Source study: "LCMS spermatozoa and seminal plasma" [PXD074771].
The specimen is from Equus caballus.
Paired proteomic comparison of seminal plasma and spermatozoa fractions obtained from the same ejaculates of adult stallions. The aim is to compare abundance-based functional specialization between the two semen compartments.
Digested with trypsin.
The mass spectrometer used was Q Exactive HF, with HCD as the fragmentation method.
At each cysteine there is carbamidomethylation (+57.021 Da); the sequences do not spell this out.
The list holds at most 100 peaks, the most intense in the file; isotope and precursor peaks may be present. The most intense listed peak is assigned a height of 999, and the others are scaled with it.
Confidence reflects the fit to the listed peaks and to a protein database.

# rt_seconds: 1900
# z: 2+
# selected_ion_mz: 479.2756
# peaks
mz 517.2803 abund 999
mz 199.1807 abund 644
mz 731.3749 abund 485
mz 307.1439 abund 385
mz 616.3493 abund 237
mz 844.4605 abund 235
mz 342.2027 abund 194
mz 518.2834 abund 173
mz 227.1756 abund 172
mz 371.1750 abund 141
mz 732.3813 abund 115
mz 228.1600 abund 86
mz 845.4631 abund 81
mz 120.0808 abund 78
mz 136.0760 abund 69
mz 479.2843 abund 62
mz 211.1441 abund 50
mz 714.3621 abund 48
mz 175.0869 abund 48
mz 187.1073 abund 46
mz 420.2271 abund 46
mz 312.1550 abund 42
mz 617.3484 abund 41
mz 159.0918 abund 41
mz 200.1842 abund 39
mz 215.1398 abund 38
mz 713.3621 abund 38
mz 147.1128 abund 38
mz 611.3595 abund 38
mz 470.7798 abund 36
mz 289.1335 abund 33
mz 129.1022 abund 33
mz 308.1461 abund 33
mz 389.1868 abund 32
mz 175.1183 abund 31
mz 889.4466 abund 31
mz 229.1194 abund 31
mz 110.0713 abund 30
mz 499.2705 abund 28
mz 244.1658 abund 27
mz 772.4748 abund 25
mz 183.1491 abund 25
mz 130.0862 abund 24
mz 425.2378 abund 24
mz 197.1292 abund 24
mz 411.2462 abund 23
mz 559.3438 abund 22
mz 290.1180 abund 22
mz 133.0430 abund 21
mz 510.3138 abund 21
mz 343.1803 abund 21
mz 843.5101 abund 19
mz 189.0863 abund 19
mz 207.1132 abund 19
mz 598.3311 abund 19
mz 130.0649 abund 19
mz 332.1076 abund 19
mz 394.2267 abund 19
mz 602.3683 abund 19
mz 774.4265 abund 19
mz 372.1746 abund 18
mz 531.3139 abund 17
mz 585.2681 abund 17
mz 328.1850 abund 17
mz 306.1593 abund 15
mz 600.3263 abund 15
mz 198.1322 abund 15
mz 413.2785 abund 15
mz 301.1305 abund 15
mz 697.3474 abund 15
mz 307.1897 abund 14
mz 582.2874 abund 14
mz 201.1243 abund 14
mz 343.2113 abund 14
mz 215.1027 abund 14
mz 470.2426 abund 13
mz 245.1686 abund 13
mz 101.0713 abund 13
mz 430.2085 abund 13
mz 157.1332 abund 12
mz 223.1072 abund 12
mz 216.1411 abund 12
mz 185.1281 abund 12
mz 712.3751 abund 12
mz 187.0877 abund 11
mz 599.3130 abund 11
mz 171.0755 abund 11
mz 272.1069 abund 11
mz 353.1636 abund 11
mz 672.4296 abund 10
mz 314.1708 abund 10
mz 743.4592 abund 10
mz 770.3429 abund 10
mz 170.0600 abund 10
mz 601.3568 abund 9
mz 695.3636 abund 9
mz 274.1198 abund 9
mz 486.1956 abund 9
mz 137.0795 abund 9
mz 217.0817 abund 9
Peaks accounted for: y1 = 147.1128 | y2 = 307.1439 | y3 = 420.2271 | y4 = 517.2803 | y5 = 616.3493 | y6 = 731.3749 | y7 = 844.4605 | b2 = 227.1756 | b3 = 342.2027 | y1-H2O = 129.1022 | y1-NH3 = 130.0862 | y2-H2O = 289.1335 | y2-NH3 = 290.1180 | y4-H2O = 499.2705 | y6-H2O = 713.3621 | a2 = 199.1807 | internal PL-CO = 183.1491 | internal DV-CO = 187.1073 | internal VP = 197.1292 | internal LD-CO = 201.1243 | internal PL = 211.1441 | internal DV = 215.1027 | internal LD = 229.1194 | internal LC = 274.1198 | internal DVP = 312.1550 | internal LDV = 328.1850 | internal PLC = 371.1750 | internal LDVP = 425.2378 | internal VPLC = 470.2426 | imm. C(cam) = 133.0430 | a2+i = 200.1842 | y2+i = 308.1461 | internal PLC+i = 372.1746 | y4+i = 518.2834 | y5+i = 617.3484 | y6+i = 732.3813 | y7+i = 845.4631
Sequence: ILDVPLCK (almost certain, 99%)
Formula: C43H76N10O12S; Calculated monoisotopic mass: 956.5365 Da; Explained intensity: 77%; Backbone bonds with an ion: 7 of 7; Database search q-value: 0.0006; Order not fixed by the main ion series: none
Probable co-eluting peptide: FWSEDYTVHVR/3 at m/z 480.23, with y1 = 175.1183 | y3 = 411.2462 | y4 = 510.3138 | y5 = 611.3595 | y6 = 774.4265